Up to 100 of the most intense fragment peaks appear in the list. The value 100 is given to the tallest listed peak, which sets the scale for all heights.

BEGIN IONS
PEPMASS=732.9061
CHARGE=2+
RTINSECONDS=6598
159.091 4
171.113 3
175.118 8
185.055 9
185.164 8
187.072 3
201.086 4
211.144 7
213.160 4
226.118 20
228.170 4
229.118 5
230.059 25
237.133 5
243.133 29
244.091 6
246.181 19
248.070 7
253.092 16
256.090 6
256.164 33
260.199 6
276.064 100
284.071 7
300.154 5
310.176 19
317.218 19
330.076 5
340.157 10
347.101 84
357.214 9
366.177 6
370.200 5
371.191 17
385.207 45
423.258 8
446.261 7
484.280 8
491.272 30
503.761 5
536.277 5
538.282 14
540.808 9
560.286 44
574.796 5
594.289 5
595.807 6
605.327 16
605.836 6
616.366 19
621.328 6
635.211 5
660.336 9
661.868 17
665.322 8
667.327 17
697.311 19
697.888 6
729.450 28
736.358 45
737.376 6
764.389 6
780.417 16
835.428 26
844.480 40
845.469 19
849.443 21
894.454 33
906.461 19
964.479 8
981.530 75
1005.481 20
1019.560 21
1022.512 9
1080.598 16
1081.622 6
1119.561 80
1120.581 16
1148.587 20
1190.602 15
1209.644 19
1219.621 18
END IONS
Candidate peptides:
#1 AAIEVHDIGLEAVK, very high
Chemical formula: C65H109N17O21; Mass error: -0.5 ppm; Share of listed intensity explained: 42%; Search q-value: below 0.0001; Protein match: Sulfite reductase (cysI, Q9I2Q7); Residues: 178-191; Taxon: Pseudomonas aeruginosa; Neutral mass: 1463.798 Da
Ions assigned: 228.170 (a3), 246.181 (y2), 256.164 (b3), 300.154 (internal GLE), 317.218 (y3), 357.214 (a4), 366.177 (internal EVH), 371.191 (internal GLEA), 385.207 (b4), 446.261 (y4), 484.280 (b5), 491.272 (y9++), 540.808 (y10++), 574.796 (b11++), 605.327 (y11++), 616.366 (y6), 621.328 (b6), 661.868 (y12++), 729.450 (y7), 736.358 (b7), 844.480 (y8), 849.443 (b8), 906.461 (b9), 981.530 (y9), 1019.560 (b10), 1080.598 (y10), 1148.587 (b11), 1209.644 (y11), 1219.621 (b12)
Probably mixed in: C[Carbamidomethyl]DAPQNLEDLYK (2+, m/z 733.33): 276.064 (b2), 310.176 (y2), 347.101 (b3), 423.258 (y3), 538.282 (y4), 667.327 (y5), 780.417 (y6), 894.454 (y7), 1022.512 (y8), 1119.561 (y9), 1190.602 (y10)

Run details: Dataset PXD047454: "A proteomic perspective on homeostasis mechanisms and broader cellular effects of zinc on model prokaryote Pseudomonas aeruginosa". Taxon: Pseudomonas aeruginosa PAO1. Recorded for this sample: material: cells; medium: M9 minimal medium; time: 16 h (mid-log phase). Digested with trypsin. Note that the instrument was Q Exactive.